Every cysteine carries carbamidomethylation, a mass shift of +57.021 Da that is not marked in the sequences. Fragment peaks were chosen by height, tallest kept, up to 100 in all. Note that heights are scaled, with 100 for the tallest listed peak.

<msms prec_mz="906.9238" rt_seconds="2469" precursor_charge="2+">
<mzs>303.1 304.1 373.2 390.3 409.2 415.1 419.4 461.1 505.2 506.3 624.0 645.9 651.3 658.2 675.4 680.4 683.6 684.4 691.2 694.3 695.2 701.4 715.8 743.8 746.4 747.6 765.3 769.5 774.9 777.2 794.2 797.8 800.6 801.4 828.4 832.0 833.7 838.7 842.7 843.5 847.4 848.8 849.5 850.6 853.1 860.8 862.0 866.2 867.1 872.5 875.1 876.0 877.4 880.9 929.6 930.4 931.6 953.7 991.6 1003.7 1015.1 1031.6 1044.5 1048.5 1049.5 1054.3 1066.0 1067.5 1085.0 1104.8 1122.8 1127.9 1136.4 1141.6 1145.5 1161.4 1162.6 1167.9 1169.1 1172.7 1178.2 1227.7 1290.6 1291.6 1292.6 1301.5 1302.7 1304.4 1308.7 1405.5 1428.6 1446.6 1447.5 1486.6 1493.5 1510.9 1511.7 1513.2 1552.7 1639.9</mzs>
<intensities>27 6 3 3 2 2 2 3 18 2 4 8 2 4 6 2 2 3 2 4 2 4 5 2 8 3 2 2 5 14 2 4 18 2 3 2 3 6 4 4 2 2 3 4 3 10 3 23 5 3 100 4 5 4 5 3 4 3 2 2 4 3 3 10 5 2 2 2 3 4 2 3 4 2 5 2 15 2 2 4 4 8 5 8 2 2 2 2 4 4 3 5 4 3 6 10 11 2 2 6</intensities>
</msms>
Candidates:
- M[Oxidation]LFDKNGNMAGISDQR	near certain, 99%
Modified residues: oxidation on M1
Elemental formula: C74H121N23O26S2
Precursor error: +2.0 ppm
Explained intensity: 29%
Backbone bonds with an ion: 9 of 15
Protein: Heparin cofactor 2 (SERPIND1, P05546)
Measured neutral mass: 1811.833 Da
Residues whose order the peaks leave open: M1-L2, F3-K5, G11-I12, S13-D14, Q15-R16
Assignments:
mz,ion
303.1,y2
675.4,y6
746.4,y7
877.4,y8
991.6,y9
1048.5,y10
1162.6,y11
1552.7,y14
777.2,y14 2+
651.3,b5
765.3,b6
1067.5,b9
1308.7,b12
1510.9,b14
1145.5,y11-NH3
390.3,b3-H2O
1291.6,b12-NH3
505.2,y4 or b4-H2O
747.6,y7 isotope
1292.6,b12-NH3 isotope
1511.7,b14 isotope

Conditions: Species sampled: Homo sapiens. Conditions of this sample: material: blood plasma, immunodepleted of 14 abundant proteins. The protease used was trypsin. Instrument: LTQ Orbitrap Elite (fragmentation by CID). Low-resolution MS/MS; allow 0.5 m/z on fragment masses.